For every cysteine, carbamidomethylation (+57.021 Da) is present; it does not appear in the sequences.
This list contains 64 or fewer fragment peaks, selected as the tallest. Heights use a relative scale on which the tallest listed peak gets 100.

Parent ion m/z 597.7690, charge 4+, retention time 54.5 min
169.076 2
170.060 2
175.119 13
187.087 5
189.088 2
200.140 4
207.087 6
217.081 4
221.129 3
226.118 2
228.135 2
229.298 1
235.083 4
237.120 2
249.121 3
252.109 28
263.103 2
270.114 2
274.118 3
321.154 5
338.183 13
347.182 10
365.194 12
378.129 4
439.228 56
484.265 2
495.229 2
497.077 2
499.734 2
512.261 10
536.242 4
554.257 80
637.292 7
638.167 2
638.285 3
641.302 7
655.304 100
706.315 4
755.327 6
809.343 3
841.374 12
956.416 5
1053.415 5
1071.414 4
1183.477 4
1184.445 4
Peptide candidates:
* HNLFENKDATFDDWTDTYR	99%
PTMs: none | Elemental formula: C106H146N28O36 | Theoretical neutral mass: 2387.0455 Da | Explained intensity: 86% | Bonds covered: 12 of 18 | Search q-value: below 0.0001 | From protein: Uncharacterized protein (SMACR_06851, A0A8S8ZPC3) | Taxon: Sordaria macrospora
Marked peaks:
169.076 2 n/a
170.060 2 n/a
175.119 13 y1
187.087 5 n/a
189.088 2 internal TD-28
200.140 4 internal NL-28
207.087 6 n/a
217.081 4 internal TD
221.129 3 n/a
226.118 2 n/a
228.135 2 internal NL
229.298 1 n/a
235.083 4 b2-17
237.120 2 n/a
249.121 3 n/a
252.109 28 b2
263.103 2 internal FD
270.114 2 n/a
274.118 3 n/a
321.154 5 b5^2+
338.183 13 y2
347.182 10 b3-18
365.194 12 b3
378.129 4 internal FDD
439.228 56 y3
484.265 2 a4
495.229 2 b4-17
497.077 2 n/a
499.734 2 b8^2+
512.261 10 b4
536.242 4 y4-18
554.257 80 y4
637.292 7 y5-18
638.167 2 n/a
638.285 3 y5-17
641.302 7 b5
655.304 100 y5
706.315 4 n/a
755.327 6 n/a
809.343 3 n/a
841.374 12 y6
956.416 5 y7
1053.415 5 y8-18
1071.414 4 n/a
1183.477 4 n/a
1184.445 4 n/a

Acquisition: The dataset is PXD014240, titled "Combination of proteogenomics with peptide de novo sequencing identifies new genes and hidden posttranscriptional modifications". Source species: Sordaria macrospora. Experimental condition: strain: R19027 (wild type); genotype: wild type; genome: PRJNA391581; material: mycelium; time: 7 days; medium: BMM liquid medium; method: trypsin digestion, pH 8. Enzyme used for proteolysis: trypsin.